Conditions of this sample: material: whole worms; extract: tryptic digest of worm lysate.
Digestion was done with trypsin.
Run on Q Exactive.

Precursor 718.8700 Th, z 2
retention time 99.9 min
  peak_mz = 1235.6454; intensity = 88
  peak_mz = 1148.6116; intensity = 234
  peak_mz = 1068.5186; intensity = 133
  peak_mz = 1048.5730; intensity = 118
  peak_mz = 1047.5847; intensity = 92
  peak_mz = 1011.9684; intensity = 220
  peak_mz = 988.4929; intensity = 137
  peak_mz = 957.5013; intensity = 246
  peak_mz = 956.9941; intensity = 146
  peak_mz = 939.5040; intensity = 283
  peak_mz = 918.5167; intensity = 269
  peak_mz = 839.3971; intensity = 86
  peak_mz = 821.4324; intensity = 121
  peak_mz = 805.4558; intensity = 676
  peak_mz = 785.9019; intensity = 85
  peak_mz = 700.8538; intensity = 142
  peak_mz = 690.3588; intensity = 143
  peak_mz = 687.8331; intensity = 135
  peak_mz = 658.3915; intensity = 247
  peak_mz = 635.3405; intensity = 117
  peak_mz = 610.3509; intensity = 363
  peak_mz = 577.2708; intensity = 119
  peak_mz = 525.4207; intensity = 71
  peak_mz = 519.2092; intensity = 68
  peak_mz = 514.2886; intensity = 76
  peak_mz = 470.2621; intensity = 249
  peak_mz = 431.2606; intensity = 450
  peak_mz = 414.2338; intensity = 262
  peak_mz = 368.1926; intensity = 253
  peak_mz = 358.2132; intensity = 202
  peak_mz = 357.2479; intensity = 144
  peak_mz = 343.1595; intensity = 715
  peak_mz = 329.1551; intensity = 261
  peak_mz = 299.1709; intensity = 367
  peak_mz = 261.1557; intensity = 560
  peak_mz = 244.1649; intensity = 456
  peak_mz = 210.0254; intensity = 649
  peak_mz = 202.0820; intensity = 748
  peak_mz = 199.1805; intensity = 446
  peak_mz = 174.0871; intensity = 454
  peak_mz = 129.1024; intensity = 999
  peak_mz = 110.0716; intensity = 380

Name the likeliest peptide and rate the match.
NSSTELFNIAVNK, 0.99

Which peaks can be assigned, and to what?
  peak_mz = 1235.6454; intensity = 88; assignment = y11
  peak_mz = 1148.6116; intensity = 234; assignment = ?
  peak_mz = 1068.5186; intensity = 133; assignment = ?
  peak_mz = 1048.5730; intensity = 118; assignment = ?
  peak_mz = 1047.5847; intensity = 92; assignment = y9
  peak_mz = 1011.9684; intensity = 220; assignment = ?
  peak_mz = 988.4929; intensity = 137; assignment = ?
  peak_mz = 957.5013; intensity = 246; assignment = ?
  peak_mz = 956.9941; intensity = 146; assignment = ?
  peak_mz = 939.5040; intensity = 283; assignment = ?
  peak_mz = 918.5167; intensity = 269; assignment = ?
  peak_mz = 839.3971; intensity = 86; assignment = ?
  peak_mz = 821.4324; intensity = 121; assignment = ?
  peak_mz = 805.4558; intensity = 676; assignment = y7
  peak_mz = 785.9019; intensity = 85; assignment = ?
  peak_mz = 700.8538; intensity = 142; assignment = ?
  peak_mz = 690.3588; intensity = 143; assignment = ?
  peak_mz = 687.8331; intensity = 135; assignment = ?
  peak_mz = 658.3915; intensity = 247; assignment = y6
  peak_mz = 635.3405; intensity = 117; assignment = ?
  peak_mz = 610.3509; intensity = 363; assignment = ?
  peak_mz = 577.2708; intensity = 119; assignment = ?
  peak_mz = 525.4207; intensity = 71; assignment = ?
  peak_mz = 519.2092; intensity = 68; assignment = b5
  peak_mz = 514.2886; intensity = 76; assignment = ?
  peak_mz = 470.2621; intensity = 249; assignment = ?
  peak_mz = 431.2606; intensity = 450; assignment = y4
  peak_mz = 414.2338; intensity = 262; assignment = y4-NH3
  peak_mz = 368.1926; intensity = 253; assignment = ?
  peak_mz = 358.2132; intensity = 202; assignment = ?
  peak_mz = 357.2479; intensity = 144; assignment = ?
  peak_mz = 343.1595; intensity = 715; assignment = ?
  peak_mz = 329.1551; intensity = 261; assignment = ?
  peak_mz = 299.1709; intensity = 367; assignment = internal NIA
  peak_mz = 261.1557; intensity = 560; assignment = y2
  peak_mz = 244.1649; intensity = 456; assignment = ?
  peak_mz = 210.0254; intensity = 649; assignment = ?
  peak_mz = 202.0820; intensity = 748; assignment = b2
  peak_mz = 199.1805; intensity = 446; assignment = ?
  peak_mz = 174.0871; intensity = 454; assignment = a2
  peak_mz = 129.1024; intensity = 999; assignment = y1-H2O
  peak_mz = 110.0716; intensity = 380; assignment = ?

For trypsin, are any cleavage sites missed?
No missed cleavages.

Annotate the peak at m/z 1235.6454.
Peak at m/z 1235.6454, assigned y11: the last 11 residues (STELFNIAVNK), charge 1+.

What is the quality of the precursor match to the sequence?
Computed m/z 718.8726, giving -3.7 ppm error.